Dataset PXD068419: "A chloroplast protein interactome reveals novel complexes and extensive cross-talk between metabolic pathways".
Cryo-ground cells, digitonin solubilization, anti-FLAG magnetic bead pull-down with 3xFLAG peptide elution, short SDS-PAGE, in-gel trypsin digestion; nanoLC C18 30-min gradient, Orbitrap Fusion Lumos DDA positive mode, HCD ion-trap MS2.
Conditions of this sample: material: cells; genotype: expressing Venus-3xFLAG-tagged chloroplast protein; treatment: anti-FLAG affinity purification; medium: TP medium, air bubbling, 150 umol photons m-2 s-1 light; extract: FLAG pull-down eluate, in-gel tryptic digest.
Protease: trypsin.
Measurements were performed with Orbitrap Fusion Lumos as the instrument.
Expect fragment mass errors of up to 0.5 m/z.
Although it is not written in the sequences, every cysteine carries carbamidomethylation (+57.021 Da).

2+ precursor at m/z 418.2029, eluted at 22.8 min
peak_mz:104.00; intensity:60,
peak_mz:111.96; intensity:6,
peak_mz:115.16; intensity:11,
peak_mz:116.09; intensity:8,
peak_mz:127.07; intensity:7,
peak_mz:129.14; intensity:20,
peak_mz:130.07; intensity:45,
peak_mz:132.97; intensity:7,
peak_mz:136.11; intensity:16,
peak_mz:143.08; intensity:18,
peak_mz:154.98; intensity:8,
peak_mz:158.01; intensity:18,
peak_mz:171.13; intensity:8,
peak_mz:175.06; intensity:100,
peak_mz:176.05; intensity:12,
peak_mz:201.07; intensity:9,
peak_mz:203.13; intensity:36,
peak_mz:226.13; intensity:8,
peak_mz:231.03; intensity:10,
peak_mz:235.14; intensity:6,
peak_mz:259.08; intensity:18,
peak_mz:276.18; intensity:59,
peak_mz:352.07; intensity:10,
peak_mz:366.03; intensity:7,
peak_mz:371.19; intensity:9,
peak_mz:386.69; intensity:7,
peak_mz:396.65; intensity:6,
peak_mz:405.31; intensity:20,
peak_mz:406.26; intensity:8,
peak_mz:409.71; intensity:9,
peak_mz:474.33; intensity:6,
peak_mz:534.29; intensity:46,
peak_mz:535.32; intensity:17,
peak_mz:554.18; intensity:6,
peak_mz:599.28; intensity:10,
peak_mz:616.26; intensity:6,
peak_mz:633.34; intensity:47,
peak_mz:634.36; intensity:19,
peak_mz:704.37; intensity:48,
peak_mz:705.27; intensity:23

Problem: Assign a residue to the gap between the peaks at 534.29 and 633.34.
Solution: The spacing comes out at 99.05. That corresponds to valine (V), residue mass 99.07.

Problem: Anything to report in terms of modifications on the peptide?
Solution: No, none to report.

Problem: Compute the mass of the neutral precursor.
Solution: Using (m/z − 1.00728) × 2, the mass is 834.391 Da.

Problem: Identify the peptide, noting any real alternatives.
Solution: MAVEETR, probability 99%

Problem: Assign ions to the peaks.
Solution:
* 175.06 = a2+ or y1+
* 203.13 = b2+
* 276.18 = y2+
* 405.31 = y3+
* 534.29 = y4+
* 535.32 = y4+ 13C
* 616.26 = y5-NH3+
* 633.34 = y5+
* 634.36 = y5+ 13C
* 704.37 = y6+
* 705.27 = y6+ 13C

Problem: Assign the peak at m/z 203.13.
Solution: What appears at m/z 203.13 is b2+, namely the first 2 residues (MA), charge 1+.

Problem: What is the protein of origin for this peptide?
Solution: alcohol dehydrogenase (adhE, Q1RS84), residues 129 to 135; number of other genes with the same peptide: 1.

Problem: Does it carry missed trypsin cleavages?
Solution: No.